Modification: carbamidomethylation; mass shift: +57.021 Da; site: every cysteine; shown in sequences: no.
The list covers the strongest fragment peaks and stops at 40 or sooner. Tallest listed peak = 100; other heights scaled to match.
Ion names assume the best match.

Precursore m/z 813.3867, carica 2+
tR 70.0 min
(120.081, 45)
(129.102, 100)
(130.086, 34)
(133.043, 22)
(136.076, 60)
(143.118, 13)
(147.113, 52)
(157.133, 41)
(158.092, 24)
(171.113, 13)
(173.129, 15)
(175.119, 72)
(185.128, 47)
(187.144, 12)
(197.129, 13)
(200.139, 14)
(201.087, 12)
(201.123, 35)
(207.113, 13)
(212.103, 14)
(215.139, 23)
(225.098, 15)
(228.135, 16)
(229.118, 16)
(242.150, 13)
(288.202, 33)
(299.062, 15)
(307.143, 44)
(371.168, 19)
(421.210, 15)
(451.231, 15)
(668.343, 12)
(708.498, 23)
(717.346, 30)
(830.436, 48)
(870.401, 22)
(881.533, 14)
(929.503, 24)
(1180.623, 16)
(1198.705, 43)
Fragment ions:
- y1, 147.113
- y2, 307.143
- y5, 668.343
- y7, 870.401
- b2, 185.128
- y1-H2O, 129.102
- y1-NH3, 130.086
- a2, 157.133
- imm. F, 120.081
- imm. C(cam), 133.043
Top candidate: AIISM[Oxidation]SHSDFTLCK, 90%
Modified residues: oxidation on M5
Mass error: -0.0 ppm
Intensity explained: 38%
Cleavages seen: 5 of 13
Taxon: Schistosoma mansoni
Precursor neutral mass: 1624.759 Da
Residues the ladder does not order: A1-I2, I3-H7, S8-D9, F10-L12

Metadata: Sample source (organism): Schistosoma mansoni. enzyme=trypsin.